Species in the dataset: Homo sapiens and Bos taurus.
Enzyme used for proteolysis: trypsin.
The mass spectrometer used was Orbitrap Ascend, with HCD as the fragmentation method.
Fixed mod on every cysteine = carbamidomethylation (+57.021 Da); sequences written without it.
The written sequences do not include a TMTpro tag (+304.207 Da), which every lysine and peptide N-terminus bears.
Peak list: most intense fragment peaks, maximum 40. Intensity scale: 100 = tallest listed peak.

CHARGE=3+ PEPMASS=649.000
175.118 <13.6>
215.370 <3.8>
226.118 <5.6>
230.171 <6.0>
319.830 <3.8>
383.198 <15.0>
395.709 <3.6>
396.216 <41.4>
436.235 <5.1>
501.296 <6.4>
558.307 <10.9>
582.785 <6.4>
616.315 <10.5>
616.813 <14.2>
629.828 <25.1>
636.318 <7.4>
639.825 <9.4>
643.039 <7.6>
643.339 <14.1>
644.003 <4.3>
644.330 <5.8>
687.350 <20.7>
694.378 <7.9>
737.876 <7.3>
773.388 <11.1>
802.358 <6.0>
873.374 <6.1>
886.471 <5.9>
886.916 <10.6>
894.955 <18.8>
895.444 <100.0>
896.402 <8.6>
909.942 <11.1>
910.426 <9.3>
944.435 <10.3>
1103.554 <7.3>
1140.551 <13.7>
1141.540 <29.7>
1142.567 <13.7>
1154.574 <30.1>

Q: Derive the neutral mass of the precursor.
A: 1943.978 Da. Working: subtract the proton mass 1.00728 from the m/z, then multiply by 3.

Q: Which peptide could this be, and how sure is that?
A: SQRDPLAADESAPQR, 99%

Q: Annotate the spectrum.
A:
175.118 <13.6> [y1]
215.370 <3.8> [unassigned]
226.118 <5.6> [unassigned]
230.171 <6.0> [unassigned]
319.830 <3.8> [unassigned]
383.198 <15.0> [y3-17]
395.709 <3.6> [unassigned]
396.216 <41.4> [b4^2]
436.235 <5.1> [b5-17^2]
501.296 <6.4> [b6^2]
558.307 <10.9> [y5]
582.785 <6.4> [unassigned]
616.315 <10.5> [unassigned]
616.813 <14.2> [unassigned]
629.828 <25.1> [b9^2]
636.318 <7.4> [unassigned]
639.825 <9.4> [unassigned]
643.039 <7.6> [unassigned]
643.339 <14.1> [precursor-17^3]
644.003 <4.3> [unassigned]
644.330 <5.8> [unassigned]
687.350 <20.7> [y6]
694.378 <7.9> [unassigned]
737.876 <7.3> [b11^2]
773.388 <11.1> [b12^2]
802.358 <6.0> [y7]
873.374 <6.1> [unassigned]
886.471 <5.9> [unassigned]
886.916 <10.6> [unassigned]
894.955 <18.8> [unassigned]
895.444 <100.0> [unassigned]
896.402 <8.6> [unassigned]
909.942 <11.1> [unassigned]
910.426 <9.3> [unassigned]
944.435 <10.3> [y9]
1103.554 <7.3> [unassigned]
1140.551 <13.7> [unassigned]
1141.540 <29.7> [unassigned]
1142.567 <13.7> [unassigned]
1154.574 <30.1> [y11]

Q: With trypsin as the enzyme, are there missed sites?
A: No cut occurred after R3, so the count is 1.

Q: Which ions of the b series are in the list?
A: b4, b6, b9, b11 and b12.